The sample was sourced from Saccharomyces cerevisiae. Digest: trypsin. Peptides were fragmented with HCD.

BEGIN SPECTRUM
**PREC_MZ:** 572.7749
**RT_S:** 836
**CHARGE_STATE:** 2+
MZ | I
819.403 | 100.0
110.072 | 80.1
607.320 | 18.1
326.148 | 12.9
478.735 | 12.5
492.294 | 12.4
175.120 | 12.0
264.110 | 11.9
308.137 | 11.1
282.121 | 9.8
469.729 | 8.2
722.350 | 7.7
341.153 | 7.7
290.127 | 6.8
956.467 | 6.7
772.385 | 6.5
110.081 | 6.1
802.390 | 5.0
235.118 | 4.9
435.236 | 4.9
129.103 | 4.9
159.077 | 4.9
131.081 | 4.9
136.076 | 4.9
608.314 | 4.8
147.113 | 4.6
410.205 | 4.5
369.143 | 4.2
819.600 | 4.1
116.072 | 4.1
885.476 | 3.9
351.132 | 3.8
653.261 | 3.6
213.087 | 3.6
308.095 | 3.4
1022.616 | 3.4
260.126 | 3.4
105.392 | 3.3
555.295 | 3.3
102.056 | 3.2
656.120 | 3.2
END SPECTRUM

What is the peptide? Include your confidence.
STHPDDAFVR
Certainty: secure, 99%

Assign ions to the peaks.
110.072: imm. H
175.120: y1
213.087: PD internal
235.118: HP internal
308.137: b3-H2O
326.148: b3
410.205: y7^2
469.729: y8-H2O^2
478.735: y8^2
492.294: y4
607.320: y5
653.261: b6
722.350: y6
819.403: y7
956.467: y8

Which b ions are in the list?
b3 and b6.

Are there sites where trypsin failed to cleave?
None.